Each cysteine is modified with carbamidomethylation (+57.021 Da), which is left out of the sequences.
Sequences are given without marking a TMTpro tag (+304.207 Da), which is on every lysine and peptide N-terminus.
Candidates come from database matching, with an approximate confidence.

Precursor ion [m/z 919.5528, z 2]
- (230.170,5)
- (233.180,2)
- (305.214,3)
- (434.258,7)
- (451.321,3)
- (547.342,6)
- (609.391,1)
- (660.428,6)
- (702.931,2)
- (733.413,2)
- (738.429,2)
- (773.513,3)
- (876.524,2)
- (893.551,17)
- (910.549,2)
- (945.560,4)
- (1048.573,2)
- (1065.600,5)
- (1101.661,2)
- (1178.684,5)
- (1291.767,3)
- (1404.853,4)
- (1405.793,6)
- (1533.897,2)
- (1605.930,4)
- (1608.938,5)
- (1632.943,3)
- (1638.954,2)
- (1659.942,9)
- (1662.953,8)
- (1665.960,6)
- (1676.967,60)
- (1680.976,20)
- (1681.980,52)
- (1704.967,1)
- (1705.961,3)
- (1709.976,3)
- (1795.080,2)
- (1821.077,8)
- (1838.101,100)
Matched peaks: y1 = 451.321, y3 = 609.391, y5 = 893.551, y7 = 1065.600, y8 = 1178.684, y9 = 1291.767, y10 = 1404.853, y10++ = 702.931, b1 = 434.258, b2 = 547.342, b3 = 660.428, b4 = 773.513, b6 = 945.560, b7 = 1101.661, y5-NH3 = 876.524, y7-NH3 = 1048.573, p-H2O++ = 910.549, p = 1838.101, intact tag = 305.214
Match: ELIIGDRQTGK (almost certain, 99%)
Calculated monoisotopic mass: 1837.0918 Da; Mass error: -0.4 ppm; Bonds covered: 8 of 10; Species: Homo sapiens; Order not fixed by the main ion series: G5-D6, T9-G10

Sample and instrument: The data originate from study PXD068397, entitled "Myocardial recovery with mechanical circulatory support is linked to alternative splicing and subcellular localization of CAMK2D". The sample originates from Homo sapiens. Cleaved with trypsin. The experiment used Q Exactive HF-X as its mass spectrometer. These are deconvoluted peaks, so an ion of higher charge, the precursor included, can appear at its 1+ m/z.